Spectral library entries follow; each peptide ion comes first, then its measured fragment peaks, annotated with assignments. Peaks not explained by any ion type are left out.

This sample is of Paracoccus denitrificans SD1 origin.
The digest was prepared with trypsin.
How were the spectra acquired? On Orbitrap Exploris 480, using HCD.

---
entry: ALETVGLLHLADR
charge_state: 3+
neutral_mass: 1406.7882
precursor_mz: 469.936
mass_to_charge: [157.134, 894.515, 611.326, 447.761, 185.128, 724.409, 175.119, 474.267, 497.296, 173.128, 306.167, 547.819, 603.336, 213.087, 110.072, 361.182, 231.097, 102.055, 258.145, 993.578, 362.707, 837.491, 215.139, 243.131, 201.123, 143.118, 419.249, 290.146, 251.149, 203.103, 270.181, 371.230, 387.188, 158.093, 314.171, 171.113]
RelativeIntensity: [100, 37, 36, 31, 30, 27, 24, 20, 17, 16, 14, 14, 14, 12, 10, 10, 9, 8, 7, 7, 7, 7, 5, 5, 4, 4, 4, 3, 3, 3, 3, 3, 3, 2, 2, 2]
ann: ["a(2)", "y(8)", "y(5)", "y(8)++", "b(2)", "y(6)", "y(1)", "y(4)", "y(9)++", "TV-CO internal", "y(5)++", "y(10)++", "y(11)-H2O++", "ET-H2O internal", "immonium H", "y(3)", "ET internal", "immonium E", "TVG internal", "y(9)", "y(6)++", "y(7)", "LE-CO internal", "LE internal", "TV internal", "GL-CO internal", "y(7)++", "y(2)", "LH internal", "ET-CO internal", "VGL internal", "TVGL internal", "ETVG internal", "y(1)-NH3", "b(3)", "GL internal"]
Conf.: 0.99

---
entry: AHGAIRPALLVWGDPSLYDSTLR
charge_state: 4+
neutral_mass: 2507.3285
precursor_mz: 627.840
mass_to_charge: [754.372, 591.309, 729.405, 500.806, 1099.676, 476.281, 209.103, 550.341, 867.462, 954.489, 1000.602, 526.278, 359.134, 175.119, 1051.539, 185.092, 643.382, 671.889, 887.519, 812.443, 1071.676, 444.264, 1457.800, 821.951, 1033.536, 185.129, 736.363, 266.125, 389.250, 181.108, 821.447, 215.139, 286.157]
RelativeIntensity: [100, 56, 38, 38, 38, 37, 33, 31, 28, 24, 23, 21, 16, 13, 12, 12, 12, 11, 11, 11, 9, 8, 7, 4, 3, 3, 3, 3, 3, 3, 3, 3, 3]
ann: ["y(6)", "y(5)", "b(14)++", "b(10)++", "b(11)", "y(4)", "b(2)", "b(11)++", "y(7)", "y(8)", "b(10)", "y(9)++", "WGD internal", "y(1)", "y(9)", "PS internal", "b(12)++", "b(13)++", "b(9)", "b(16)-H2O++", "a(11)", "b(9)++", "b(14)", "b(16)++ isotope", "y(9)-H2O", "AI internal", "y(6)-H2O", "b(3)", "y(3)", "a(2)", "b(16)++", "TL internal", "VW internal"]
Conf.: 0.99

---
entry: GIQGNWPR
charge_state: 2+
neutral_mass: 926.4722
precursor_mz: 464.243
mass_to_charge: [143.118, 629.315, 757.373, 101.071, 86.097, 272.172, 171.113, 175.119, 740.349, 84.045, 255.145, 458.253, 159.092, 572.295, 70.066, 299.171, 158.093, 186.088, 379.190, 112.087, 300.130, 271.177]
RelativeIntensity: [100, 39, 37, 36, 36, 26, 22, 18, 11, 11, 8, 6, 6, 5, 5, 3, 3, 3, 2, 2, 2, 1]
ann: ["a(2)", "y(5)", "y(6)", "immonium Q", "immonium L/I", "y(2)", "b(2)", "y(1)", "y(6)-NH3", "immonium Q-NH3", "y(2)-NH3", "y(3)", "immonium W", "y(4)", "immonium P", "b(3)", "y(1)-NH3", "QG internal", "y(6)++", "immonium R-NH3", "QGN internal", "a(3)"]
Conf.: 0.99